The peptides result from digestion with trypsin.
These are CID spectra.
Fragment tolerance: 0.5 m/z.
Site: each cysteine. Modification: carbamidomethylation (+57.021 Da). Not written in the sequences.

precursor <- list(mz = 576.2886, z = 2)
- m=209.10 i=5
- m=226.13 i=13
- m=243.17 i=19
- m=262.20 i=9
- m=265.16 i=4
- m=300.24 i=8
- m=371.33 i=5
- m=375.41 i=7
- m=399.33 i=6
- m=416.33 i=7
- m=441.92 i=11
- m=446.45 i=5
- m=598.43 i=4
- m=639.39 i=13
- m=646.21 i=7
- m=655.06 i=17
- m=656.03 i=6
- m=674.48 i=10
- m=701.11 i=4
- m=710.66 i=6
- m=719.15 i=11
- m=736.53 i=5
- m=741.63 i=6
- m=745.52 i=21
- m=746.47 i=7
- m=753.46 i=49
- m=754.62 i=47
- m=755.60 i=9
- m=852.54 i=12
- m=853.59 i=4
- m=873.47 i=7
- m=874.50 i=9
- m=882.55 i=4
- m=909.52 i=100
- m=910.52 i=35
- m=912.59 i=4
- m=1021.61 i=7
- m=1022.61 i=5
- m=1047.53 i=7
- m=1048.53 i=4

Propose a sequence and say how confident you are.
NQGVNYTLDK, confident

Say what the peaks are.
909.52 → y8
753.46 → y6
910.52 → y8 isotope
243.17 → b2
639.39 → y5
226.13 → b2-NH3
852.54 → y7
262.20 → y2
300.24 → b3
375.41 → y3
873.47 → b8-NH3
399.33 → b4
736.53 → y6-NH3
371.33 → a4
853.59 → y7 isotope

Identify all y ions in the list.
y2, y3, y5, y6, y7 and y8.

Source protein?
BMP family ABC transporter substrate-binding protein (B9G79_16100, A0A1Z3NBX7, Bdellovibrio bacteriovorus), residues 282 to 291.

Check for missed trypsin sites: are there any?
Count: 0.

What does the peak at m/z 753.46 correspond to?
Ion y6 is the peak at m/z 753.46: the last 6 residues (NYTLDK), charge 1+.